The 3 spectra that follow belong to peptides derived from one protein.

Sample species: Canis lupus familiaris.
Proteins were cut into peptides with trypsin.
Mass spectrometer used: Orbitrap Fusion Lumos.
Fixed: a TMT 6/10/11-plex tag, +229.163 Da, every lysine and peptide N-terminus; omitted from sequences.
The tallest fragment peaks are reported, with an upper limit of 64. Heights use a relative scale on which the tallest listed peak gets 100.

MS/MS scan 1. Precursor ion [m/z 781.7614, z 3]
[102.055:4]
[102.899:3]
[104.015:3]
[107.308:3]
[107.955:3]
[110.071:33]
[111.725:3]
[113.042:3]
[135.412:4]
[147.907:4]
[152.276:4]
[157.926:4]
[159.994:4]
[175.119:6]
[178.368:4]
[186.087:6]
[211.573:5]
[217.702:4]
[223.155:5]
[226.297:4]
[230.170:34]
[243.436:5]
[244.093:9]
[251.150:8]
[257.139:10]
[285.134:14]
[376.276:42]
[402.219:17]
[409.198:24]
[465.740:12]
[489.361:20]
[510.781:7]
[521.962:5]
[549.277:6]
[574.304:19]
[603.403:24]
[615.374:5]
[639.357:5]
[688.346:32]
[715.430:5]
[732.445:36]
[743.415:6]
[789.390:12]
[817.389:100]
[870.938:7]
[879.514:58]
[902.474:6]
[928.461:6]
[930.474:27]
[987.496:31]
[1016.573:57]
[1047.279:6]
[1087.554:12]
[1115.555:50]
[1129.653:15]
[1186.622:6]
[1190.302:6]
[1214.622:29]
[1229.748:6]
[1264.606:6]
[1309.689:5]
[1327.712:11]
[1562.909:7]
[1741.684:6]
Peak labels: 102.055 -> imm(E); 110.071 -> imm(H); 186.087 -> internal AN; 223.155 -> internal LH-CO; 230.170 -> cleaved tag; 244.093 -> internal NE; 251.150 -> internal LH; 257.139 -> internal HF-CO; 285.134 -> internal HF; 376.276 -> y(1); 402.219 -> b(2); 489.361 -> y(2); 574.304 -> b(4); 603.403 -> y(3); 688.346 -> b(5); 732.445 -> y(4); 789.390 -> a(6); 817.389 -> b(6); 870.938 -> b(14)++; 879.514 -> y(5); 902.474 -> a(7); 930.474 -> b(7); 987.496 -> b(8); 1016.573 -> y(6); 1087.554 -> a(9); 1115.555 -> b(9); 1129.653 -> y(7); 1186.622 -> a(10); 1214.622 -> b(10); 1309.689 -> b(11)-H2O; 1327.712 -> b(11)
Sequence: GDTANEIGQVLHFENIK [0.99]

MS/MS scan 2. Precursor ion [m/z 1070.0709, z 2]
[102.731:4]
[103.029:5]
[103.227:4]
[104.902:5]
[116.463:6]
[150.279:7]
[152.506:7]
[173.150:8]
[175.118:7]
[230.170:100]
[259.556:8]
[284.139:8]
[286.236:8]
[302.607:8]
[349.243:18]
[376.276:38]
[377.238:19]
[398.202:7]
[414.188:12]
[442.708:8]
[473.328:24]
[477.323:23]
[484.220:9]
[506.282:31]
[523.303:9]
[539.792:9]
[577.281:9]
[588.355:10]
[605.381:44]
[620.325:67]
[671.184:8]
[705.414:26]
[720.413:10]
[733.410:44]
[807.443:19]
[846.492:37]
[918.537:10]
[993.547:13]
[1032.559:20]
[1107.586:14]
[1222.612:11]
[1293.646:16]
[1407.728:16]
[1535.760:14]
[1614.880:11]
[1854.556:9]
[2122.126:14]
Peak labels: 230.170 -> cleaved tag; 349.243 -> a(1); 376.276 -> y(1); 377.238 -> b(1); 477.323 -> y(2); 506.282 -> b(2); 588.355 -> y(3)-NH3; 605.381 -> y(3); 620.325 -> b(3); 705.414 -> a(4); 720.413 -> y(4); 733.410 -> b(4); 807.443 -> y(5); 846.492 -> b(5); 993.547 -> y(7); 1032.559 -> b(7); 1107.586 -> y(8); 1222.612 -> y(9); 1293.646 -> y(10)
Sequence: FENILADNSVSDQTK [0.99]

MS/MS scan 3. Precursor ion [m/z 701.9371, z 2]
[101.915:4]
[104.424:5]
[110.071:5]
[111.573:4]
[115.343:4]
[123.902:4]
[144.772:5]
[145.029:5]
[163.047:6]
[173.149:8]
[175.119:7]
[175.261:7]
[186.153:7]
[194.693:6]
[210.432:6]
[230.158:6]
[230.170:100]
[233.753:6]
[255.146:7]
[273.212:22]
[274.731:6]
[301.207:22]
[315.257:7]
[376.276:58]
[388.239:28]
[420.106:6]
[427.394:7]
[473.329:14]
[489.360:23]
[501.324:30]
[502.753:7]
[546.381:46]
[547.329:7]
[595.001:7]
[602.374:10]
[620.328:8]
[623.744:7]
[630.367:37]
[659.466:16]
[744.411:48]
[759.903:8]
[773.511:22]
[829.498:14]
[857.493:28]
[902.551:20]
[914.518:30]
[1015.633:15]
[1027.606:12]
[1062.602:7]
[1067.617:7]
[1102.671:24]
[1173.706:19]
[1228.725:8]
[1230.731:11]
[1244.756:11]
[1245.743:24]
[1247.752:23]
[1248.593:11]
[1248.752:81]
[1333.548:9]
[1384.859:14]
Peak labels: 230.170 -> cleaved tag; 273.212 -> a(1); 301.207 -> b(1); 376.276 -> y(1); 388.239 -> b(2); 473.329 -> a(3); 489.360 -> y(2); 501.324 -> b(3); 546.381 -> y(3); 602.374 -> a(4); 630.367 -> b(4); 659.466 -> y(4); 744.411 -> b(5); 773.511 -> y(5); 829.498 -> a(6); 857.493 -> b(6); 902.551 -> y(6); 914.518 -> b(7); 1015.633 -> y(7); 1027.606 -> b(8); 1102.671 -> y(8)
Sequence: ASLENLGLK [0.99]

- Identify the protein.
  Serpin B5 (SERPINB5, A0A8C0PQP0).

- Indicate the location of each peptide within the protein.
  GDTANEIGQVLHFENIK (60-76), FENILADNSVSDQTK (156-170), ASLENLGLK (298-306).

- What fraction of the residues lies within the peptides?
  11% coverage, from 41 of 387 residues.